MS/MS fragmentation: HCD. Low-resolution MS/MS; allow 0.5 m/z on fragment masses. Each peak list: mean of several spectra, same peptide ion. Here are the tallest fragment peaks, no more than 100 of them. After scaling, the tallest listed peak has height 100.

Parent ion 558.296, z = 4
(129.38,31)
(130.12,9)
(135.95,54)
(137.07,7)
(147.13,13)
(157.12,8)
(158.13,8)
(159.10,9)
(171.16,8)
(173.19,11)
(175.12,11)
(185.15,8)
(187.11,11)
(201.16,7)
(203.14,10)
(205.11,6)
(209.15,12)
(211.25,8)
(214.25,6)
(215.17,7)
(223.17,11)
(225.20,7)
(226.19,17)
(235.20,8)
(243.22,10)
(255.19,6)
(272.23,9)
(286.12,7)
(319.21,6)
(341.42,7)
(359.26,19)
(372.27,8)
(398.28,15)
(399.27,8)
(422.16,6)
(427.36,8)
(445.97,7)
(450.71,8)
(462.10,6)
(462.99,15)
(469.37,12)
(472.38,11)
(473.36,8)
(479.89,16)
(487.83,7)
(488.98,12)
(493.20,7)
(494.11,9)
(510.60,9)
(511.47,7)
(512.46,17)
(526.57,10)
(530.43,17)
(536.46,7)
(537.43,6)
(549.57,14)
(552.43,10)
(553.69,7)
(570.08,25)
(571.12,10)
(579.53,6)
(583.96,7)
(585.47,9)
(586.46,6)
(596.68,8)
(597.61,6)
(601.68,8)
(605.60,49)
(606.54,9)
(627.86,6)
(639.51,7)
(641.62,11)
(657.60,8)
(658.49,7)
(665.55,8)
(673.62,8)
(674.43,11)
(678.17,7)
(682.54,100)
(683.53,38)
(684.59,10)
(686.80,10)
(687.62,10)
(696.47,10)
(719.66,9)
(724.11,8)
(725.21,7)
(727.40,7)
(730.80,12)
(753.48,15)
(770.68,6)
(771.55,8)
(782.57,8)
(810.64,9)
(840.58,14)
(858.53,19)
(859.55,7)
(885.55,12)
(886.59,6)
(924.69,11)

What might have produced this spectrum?
LFHATSNSYADVNKPLISPR, 0.99

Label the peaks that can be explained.
175.12: y1; 235.20: b4++; 243.22: b2-H2O; 255.19: y2-NH3; 272.23: y2; 359.26: y3; 398.28: b3; 462.99: y8++; 469.37: b4; 472.38: y4; 512.46: y9++; 552.43: b5-H2O; 570.08: y10++; 585.47: y5; 605.60: y11++; 639.51: b6-H2O; 682.54: y6; 683.53: y6 isotope; 730.80: y13++; 753.48: b7-H2O; 771.55: b7; 810.64: y7; 858.53: b8; 859.55: b8 isotope; 924.69: y8

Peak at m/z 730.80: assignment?
At m/z 730.80 the ion is y13++, which denotes the last 13 residues (SYADVNKPLISPR), charge 2+.

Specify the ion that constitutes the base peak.
m/z 682.54 corresponds to y6, i.e. the last 6 residues (PLISPR), charge 1+.